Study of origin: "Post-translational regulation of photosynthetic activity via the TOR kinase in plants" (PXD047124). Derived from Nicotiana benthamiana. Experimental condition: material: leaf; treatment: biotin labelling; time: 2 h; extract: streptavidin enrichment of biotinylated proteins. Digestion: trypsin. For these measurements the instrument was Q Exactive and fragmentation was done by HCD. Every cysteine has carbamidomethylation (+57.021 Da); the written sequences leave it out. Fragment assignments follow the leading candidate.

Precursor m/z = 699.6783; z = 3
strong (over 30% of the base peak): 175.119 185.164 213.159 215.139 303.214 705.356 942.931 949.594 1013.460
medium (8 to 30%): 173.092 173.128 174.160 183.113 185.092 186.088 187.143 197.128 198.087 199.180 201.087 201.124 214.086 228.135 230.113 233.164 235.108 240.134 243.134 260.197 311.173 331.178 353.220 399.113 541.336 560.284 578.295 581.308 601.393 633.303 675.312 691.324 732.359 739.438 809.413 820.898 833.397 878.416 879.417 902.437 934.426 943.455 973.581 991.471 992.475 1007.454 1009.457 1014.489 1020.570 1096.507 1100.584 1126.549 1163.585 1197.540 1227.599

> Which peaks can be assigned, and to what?
175.119 -> y1 | 303.214 -> y2 | 581.308 -> y4 | 809.413 -> y6 | 1013.460 -> y8 | 1126.549 -> y9 | 1227.599 -> y10 | 820.898 -> y14²⁺ | 878.416 -> y15²⁺ | 942.931 -> y16²⁺ | 213.159 -> b2 | 934.426 -> y16-NH3²⁺ | 185.164 -> a2

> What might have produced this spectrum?
VLEDGDLQTLGM(ox)LDYDKR
Conf.: near certain

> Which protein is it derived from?
Carotenoid 9,10(9',10')-cleavage dioxygenase 1-like (CCD1, A0A0A7AEQ3, Nicotiana sylvestris), residues 199 to 216; the same sequence is also encoded elsewhere (other genes: 5).

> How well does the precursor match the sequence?
The calculated m/z comes out at 699.6771, for an error of +1.7 ppm.

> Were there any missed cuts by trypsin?
1 in total, after K17.